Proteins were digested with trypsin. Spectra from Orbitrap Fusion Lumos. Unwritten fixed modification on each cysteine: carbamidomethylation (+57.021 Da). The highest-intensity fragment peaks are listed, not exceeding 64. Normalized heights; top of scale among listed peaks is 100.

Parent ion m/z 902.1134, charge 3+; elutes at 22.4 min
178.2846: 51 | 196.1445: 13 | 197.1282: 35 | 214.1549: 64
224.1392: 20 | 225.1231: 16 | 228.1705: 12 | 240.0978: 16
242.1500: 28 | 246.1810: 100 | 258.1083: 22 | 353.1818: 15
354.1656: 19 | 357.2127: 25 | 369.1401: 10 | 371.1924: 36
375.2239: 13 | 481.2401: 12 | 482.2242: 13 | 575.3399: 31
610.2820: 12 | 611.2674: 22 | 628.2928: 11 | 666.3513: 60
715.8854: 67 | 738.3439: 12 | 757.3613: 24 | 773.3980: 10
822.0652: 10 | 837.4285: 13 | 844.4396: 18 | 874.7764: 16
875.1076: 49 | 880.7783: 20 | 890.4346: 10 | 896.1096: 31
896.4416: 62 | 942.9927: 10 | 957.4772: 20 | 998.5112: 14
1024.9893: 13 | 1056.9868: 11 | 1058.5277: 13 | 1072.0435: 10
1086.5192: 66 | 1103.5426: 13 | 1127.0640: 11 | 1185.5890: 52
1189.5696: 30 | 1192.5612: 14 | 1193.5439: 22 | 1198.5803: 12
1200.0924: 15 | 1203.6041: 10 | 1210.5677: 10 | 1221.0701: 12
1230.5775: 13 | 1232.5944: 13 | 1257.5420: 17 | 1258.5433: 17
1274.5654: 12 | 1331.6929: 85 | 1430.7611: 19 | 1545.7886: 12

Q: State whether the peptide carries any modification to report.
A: Yes (oxidation on M7).

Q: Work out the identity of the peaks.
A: y2+ +VK = 246.18, y3+ +E = 375.22, y5+ +TV = 575.34, y8+ +PGD = 844.44, y12+ = 1331.69, y12++ = 666.35, y13+ +V = 1430.76, y13++ = 715.89, y14+ +D = 1545.79, y14++ = 773.40, y15++ +Q = 837.43, y19++ = 1103.54, b2+ +QL = 242.15, b3+ +E = 371.19, b5+ +QE = 628.29, b10+ = 1274.57, y2-H2O+ = 228.17, y3-H2O+ = 357.21, b2-H2O+ = 224.14, b2-NH3+ = 225.12, b3-H2O+ = 353.18, b3-NH3+ = 354.17, b4-H2O+ = 481.24, b4-NH3+ = 482.22, b5-H2O+ = 610.28, b5-NH3+ = 611.27, b6-H2O+ = 738.34, b10-CH4SO+ = 1210.57, b10-NH3+ = 1257.54, b18-NH3++ = 1056.99, b21-H2O++ = 1221.07, a2+ = 214.15, p-CH4SO+++ = 880.78, p-H2O+++ = 896.11, p-NH3+++ = 896.44, internal-VP = 197.13, internal-EQ-H2O = 240.10, internal-EQ = 258.11, b10-NH3+ isotope = 1258.54

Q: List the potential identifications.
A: QLEQEQM[+15.9949]KQDVPSFRPGDTVEVK, 99%

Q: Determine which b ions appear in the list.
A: b2, b3, b5 and b10.

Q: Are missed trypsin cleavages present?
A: 1 (after K8).

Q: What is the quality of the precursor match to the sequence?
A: A theoretical m/z of 902.1131 puts the error at +0.4 ppm.